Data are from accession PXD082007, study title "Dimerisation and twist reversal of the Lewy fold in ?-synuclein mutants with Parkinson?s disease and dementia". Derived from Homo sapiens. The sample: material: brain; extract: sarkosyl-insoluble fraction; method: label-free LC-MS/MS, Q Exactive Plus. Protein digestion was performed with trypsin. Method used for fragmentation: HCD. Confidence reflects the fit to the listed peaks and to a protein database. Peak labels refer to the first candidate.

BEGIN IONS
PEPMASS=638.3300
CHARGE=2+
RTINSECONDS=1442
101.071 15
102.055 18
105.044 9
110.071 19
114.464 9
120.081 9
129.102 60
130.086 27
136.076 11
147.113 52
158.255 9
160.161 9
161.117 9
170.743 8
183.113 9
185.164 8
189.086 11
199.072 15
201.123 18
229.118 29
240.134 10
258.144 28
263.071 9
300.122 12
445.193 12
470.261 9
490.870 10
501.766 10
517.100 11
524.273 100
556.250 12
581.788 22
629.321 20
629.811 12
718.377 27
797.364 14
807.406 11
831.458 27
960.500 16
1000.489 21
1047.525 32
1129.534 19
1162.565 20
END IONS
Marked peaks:
- y1, 147.113
- y6, 718.377
- y7, 831.458
- y8, 960.500
- y9, 1047.525
- y9^2+, 524.273
- y10, 1162.565
- y10^2+, 581.788
- b2, 229.118
- b4, 445.193
- b9, 1000.489
- b10, 1129.534
- y1-18, 129.102
- y1-17, 130.086
- y2-18, 258.144
- a2, 201.123
- precursor-18^2+, 629.321
- precursor-17^2+, 629.811
- Imm-Q, 101.071
- Imm-E, 102.055
Likeliest peptide: LDSELSRAQEK
How sure: confident
Modifications: none
Elemental formula: C52H90N16O21
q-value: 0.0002
Measured neutral mass: 1274.645 Da
Residues whose order the peaks leave open: S6-Q9